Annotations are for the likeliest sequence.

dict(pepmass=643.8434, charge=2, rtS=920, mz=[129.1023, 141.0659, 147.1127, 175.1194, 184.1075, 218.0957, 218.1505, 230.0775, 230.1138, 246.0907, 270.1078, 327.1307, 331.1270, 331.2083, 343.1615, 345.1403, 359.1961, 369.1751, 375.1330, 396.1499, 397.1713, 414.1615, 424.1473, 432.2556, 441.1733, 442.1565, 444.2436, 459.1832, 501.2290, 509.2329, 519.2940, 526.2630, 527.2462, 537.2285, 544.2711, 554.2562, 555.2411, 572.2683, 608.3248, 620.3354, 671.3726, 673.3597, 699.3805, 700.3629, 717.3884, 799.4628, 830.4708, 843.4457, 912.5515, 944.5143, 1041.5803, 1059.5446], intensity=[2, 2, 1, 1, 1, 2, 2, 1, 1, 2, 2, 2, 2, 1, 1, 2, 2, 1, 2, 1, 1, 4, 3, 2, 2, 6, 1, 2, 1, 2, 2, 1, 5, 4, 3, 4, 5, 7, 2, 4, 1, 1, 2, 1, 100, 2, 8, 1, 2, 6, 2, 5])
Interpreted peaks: [(147.1127, "y1+ +K"), (218.1505, "y2+ +A"), (444.2436, "y4+ +PE"), (671.3726, "y6+ +LN"), (799.4628, "y7+ +K"), (912.5515, "y8+ +I"), (608.3248, "y10++ +C[+71.0371]E"), (246.0907, "b2+ +AC[+71.0371]"), (375.1330, "b3+ +E"), (843.4457, "b7+"), (129.1023, "y1-H2O+"), (526.2630, "b9-H2O++"), (218.0957, "a2+")]
Suggested sequence: AC[+71.0371]EIKLNPEAK
Match confidence: tentative
Measured neutral mass: 1285.672 Da

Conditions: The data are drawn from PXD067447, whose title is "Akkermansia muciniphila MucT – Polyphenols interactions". This one is from Akkermansia muciniphila ATCC BAA-835. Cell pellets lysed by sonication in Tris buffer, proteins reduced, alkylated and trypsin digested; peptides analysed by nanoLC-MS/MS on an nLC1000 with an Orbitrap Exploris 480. Sample details: strain: MucT (ATCC BAA-835); material: cells; medium: basal medium; treatment: vehicle control; time: 12 h. The protease used was trypsin. Setup: Orbitrap Exploris 480, HCD.